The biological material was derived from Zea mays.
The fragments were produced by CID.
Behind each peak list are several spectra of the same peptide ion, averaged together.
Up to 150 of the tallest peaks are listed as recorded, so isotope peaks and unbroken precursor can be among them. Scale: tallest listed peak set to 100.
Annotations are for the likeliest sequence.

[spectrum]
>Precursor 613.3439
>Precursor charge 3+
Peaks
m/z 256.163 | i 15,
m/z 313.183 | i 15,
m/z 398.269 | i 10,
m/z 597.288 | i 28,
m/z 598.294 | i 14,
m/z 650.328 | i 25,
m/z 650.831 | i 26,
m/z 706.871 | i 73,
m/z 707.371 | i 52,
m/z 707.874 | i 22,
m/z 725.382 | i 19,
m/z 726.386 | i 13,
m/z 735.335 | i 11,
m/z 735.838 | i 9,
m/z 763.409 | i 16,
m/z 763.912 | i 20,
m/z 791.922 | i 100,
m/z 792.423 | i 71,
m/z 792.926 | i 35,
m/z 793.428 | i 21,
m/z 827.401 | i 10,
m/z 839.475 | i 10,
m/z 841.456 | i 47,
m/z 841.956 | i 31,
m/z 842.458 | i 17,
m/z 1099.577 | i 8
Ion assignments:
- y5, 597.288
- y6 +K, 725.382
- y9 +NFI, 1099.577
- y11++ +EA, 650.328
- y12++ +L, 706.871
- y13++ +I, 763.409
- y14++ +G, 791.922
- y15++ +V, 841.456
- b3 +GVV, 256.163
- b4 +G, 313.183
- y5 M+1, 598.294
- y11++ M+1, 650.831
- y12++ M+1, 707.371
- y12++ M+2, 707.874
- y6 M+1, 726.386
- y13++ M+1, 763.912
- y14++ M+1, 792.423
- y14++ M+2, 792.926
- y14++ M+3, 793.428
- y15++ M+1, 841.956
- y15++ M+2, 842.458
Ranked matches: {"GVVGILEANFIKPTHDK": "near certain"}
Mods: none
Elemental formula: C84H136N22O24
Monoisotopic mass: 1837.0098 Da
Backbone bonds with an ion: 8 of 16
Order taken from the database: G1-V2, E7-A8, N9-I11, P13-K17